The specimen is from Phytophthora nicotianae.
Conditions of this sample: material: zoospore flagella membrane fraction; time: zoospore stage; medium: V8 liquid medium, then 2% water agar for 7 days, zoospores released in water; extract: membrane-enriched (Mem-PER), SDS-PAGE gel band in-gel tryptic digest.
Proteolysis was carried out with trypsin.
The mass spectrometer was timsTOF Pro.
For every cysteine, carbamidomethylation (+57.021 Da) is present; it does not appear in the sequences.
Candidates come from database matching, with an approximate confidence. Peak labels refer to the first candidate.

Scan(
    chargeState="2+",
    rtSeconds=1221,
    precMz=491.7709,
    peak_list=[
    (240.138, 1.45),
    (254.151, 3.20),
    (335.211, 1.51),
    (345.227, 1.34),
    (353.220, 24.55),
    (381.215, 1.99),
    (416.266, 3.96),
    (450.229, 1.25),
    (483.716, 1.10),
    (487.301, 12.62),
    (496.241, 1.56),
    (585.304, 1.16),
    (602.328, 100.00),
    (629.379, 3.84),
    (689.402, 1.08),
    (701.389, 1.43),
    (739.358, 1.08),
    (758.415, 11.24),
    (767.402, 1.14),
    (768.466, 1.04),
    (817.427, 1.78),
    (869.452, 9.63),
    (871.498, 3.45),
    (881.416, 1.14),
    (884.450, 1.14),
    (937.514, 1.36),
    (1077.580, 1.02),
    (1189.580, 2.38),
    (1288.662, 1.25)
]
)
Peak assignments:
| m/z | ion |
|---|---|
| 345.227 | y3 |
| 416.266 | y4 |
| 487.301 | y5 |
| 602.328 | y6 |
| 701.389 | y7 |
| 869.452 | y9 |
| 381.215 | b4 |
| 496.241 | b5 |
| 585.304 | y6-NH3 |
| 254.151 | a3 |
| 353.220 | a4 |
Sequence: ID(-h2o)AVDAAAVR
How sure: good
Chemical formula: C42H71N13O14
Theoretical neutral mass: 981.5243 Da
Mass error: +3.0 ppm
Matched intensity: 81%
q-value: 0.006
Residues the ladder does not order: D2-A3, A8-R10